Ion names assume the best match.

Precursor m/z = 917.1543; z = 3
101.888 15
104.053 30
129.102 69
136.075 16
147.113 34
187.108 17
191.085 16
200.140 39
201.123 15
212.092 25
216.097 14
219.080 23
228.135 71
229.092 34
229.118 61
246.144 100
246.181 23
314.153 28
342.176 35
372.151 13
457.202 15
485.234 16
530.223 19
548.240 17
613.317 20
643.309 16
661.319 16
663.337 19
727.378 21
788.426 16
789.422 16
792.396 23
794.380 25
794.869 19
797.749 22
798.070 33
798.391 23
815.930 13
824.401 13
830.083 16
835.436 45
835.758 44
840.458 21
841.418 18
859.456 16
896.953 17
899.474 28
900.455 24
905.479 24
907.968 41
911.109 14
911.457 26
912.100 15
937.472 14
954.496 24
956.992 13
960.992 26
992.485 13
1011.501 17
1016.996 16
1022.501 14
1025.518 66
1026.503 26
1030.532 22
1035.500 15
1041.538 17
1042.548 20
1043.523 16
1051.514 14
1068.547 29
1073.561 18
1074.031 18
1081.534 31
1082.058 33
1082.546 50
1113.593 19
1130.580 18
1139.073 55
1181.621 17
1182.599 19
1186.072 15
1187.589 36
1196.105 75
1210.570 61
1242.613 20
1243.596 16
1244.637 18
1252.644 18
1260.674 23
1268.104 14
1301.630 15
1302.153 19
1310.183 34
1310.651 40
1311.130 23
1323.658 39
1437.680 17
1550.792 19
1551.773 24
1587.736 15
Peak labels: 246.144 y2, 219.080 b2, 548.240 b5, 661.319 b6, 789.422 b7, 1081.534 b9, 1210.570 b10, 1323.658 b11, 1437.680 b12, 1550.792 b13, 896.953 b15^2, 960.992 b16^2, 1025.518 b17^2, 1082.058 b18^2, 1139.073 b19^2, 1196.105 b20^2, 1252.644 b21^2, 228.135 y2-H2O, 229.118 y2-NH3, 1181.621 y10-H2O, 1182.599 y10-NH3, 907.968 y15-NH3^2, 314.153 b3-H2O, 530.223 b5-H2O, 643.309 b6-H2O, 900.455 b8-H2O, 1016.996 b17-NH3^2, 1073.561 b18-NH3^2, 1130.580 b19-NH3^2, 1187.589 b20-NH3^2, 191.085 a2, 911.457 precursor-NH3^3, 201.123 int. SI, 229.092 int. NN, 342.176 int. INN, 372.151 int. NQE, 485.234 int. NQEI, 104.053 immonium M, 136.075 immonium Y
Possible peptides: {"MSISELKEYEINLKNQEINNLNL": 0.90}
PTMs: none
Backbone bonds with an ion: 16 of 22
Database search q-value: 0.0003
Source protein: Uncharacterized protein (MMP1312, Q6LXN7)
Residues: 186-208
Taxon: Methanococcus maripaludis
Order not fixed by the main ion series: M1-S2, I3-E5, E8-Y9, K14-N15, N22-L23

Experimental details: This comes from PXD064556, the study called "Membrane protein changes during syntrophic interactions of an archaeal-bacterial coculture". Species in the dataset: Nitratidesulfovibrio vulgaris str. Hildenborough and Methanococcus maripaludis S2. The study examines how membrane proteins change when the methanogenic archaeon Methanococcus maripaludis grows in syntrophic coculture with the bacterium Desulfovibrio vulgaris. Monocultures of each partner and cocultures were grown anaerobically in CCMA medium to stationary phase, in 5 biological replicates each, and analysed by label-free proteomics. Conditions of this sample: treatment: monoculture; material: whole cells; medium: CCMA medium, anaerobic, 37 °C; time: stationary phase. Protease used: trypsin. Mass spectrometer: Orbitrap Exploris 480. Fragmentation method: HCD.